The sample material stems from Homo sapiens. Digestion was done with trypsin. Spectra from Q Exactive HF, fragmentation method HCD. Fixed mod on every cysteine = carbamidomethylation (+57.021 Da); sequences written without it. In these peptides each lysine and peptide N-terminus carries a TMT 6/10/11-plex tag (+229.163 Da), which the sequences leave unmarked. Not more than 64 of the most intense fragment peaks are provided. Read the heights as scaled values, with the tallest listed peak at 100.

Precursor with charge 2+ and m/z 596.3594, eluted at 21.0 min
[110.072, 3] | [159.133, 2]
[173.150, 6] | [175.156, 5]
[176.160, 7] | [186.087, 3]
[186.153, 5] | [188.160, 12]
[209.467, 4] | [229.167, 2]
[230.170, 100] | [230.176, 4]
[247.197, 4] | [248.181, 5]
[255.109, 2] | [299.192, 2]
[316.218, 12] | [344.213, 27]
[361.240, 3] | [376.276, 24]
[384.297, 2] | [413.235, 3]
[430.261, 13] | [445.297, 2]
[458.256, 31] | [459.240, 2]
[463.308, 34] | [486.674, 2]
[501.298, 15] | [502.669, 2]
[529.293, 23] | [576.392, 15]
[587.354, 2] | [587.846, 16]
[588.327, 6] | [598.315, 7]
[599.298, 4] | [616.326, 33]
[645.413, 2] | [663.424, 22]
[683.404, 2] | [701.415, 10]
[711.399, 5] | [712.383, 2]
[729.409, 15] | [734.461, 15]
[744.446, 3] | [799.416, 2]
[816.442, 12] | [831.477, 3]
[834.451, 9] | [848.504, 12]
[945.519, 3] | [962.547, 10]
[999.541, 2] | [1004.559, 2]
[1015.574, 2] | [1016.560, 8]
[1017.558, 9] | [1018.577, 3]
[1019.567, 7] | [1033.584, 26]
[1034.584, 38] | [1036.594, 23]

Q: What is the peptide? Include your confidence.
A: NNASLSK
Est. probability: 0.99
Could also be: nothing close

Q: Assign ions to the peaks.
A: [(186.087, "int NA"), (230.170, "whole tag"), (316.218, "a1"), (344.213, "b1"), (376.276, "y1"), (430.261, "a2"), (445.297, "y2-H2O"), (458.256, "b2"), (463.308, "y2"), (501.298, "a3"), (529.293, "b3"), (576.392, "y3"), (587.354, "precursor-H2O^2"), (587.846, "precursor-NH3^2"), (588.327, "a4"), (598.315, "b4-H2O"), (599.298, "b4-NH3"), (616.326, "b4"), (645.413, "y4-H2O"), (663.424, "y4"), (701.415, "a5"), (711.399, "b5-H2O"), (712.383, "b5-NH3"), (729.409, "b5"), (734.461, "y5"), (799.416, "b6-NH3"), (816.442, "b6"), (831.477, "y6-NH3"), (848.504, "y6")]

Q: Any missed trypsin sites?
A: Missed cleavages: none.

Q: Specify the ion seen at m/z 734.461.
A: Identity of m/z 734.461: y5 - the last 5 residues (ASLSK), charge 1+.

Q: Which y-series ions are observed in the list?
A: y1, y2, y3, y4, y5 and y6.

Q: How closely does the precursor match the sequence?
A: With a calculated m/z of 596.3585, the error comes to +1.5 ppm.